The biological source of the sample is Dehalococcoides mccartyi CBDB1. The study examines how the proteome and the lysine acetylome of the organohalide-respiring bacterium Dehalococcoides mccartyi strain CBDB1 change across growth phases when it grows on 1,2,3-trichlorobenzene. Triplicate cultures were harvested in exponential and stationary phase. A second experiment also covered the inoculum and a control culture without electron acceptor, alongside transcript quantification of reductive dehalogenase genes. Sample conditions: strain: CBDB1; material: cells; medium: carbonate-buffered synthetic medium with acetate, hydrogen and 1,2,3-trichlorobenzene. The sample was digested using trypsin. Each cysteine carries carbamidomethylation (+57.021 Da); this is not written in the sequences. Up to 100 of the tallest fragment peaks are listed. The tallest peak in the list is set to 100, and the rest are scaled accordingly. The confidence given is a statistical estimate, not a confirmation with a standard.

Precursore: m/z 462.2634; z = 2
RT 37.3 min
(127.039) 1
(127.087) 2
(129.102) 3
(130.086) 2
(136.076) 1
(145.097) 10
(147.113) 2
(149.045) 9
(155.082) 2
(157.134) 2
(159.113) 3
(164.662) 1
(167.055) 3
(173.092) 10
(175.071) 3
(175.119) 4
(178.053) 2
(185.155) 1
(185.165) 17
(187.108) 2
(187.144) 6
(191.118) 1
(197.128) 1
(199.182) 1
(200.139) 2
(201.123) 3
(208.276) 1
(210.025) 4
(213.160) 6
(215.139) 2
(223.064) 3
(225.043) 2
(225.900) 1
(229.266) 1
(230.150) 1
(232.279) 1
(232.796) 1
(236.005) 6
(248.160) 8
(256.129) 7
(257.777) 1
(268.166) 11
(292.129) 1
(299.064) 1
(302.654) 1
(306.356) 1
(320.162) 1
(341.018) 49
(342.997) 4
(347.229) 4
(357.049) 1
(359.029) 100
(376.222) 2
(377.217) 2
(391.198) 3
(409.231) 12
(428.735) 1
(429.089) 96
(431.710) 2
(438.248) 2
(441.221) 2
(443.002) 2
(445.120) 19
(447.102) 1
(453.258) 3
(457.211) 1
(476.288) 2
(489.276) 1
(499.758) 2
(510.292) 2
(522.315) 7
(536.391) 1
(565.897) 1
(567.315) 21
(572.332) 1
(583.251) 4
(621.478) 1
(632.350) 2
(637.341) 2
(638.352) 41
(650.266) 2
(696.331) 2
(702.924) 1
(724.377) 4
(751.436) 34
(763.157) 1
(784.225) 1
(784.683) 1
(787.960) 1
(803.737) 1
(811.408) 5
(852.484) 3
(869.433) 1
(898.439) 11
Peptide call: ATLAGYVTK (99%)
Modifications: none; Formula: C42H70N10O13; Backbone bonds with an ion: 8 of 8; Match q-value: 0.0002; From protein: DNA topoisomerase 1 (topA, A0A916KM91); Location: 208-216; Organism: Dehalococcoides mccartyi; Order not fixed by the main ion series: none
Assignments: 129.102 -> y1-H2O, 130.086 -> y1-NH3, 136.076 -> imm(Y), 145.097 -> a2, 147.113 -> y1, 155.082 -> b2-H2O, 173.092 -> b2, 230.150 -> y2-H2O, 248.160 -> y2, 268.166 -> b3-H2O, 292.129 -> internal AGY, 320.162 -> internal GYV, 347.229 -> y3, 376.222 -> y7^2, 391.198 -> internal AGYV, 453.258 -> precursor-H2O^2, 510.292 -> y4, 567.315 -> y5, 638.352 -> y6, 751.436 -> y7, 852.484 -> y8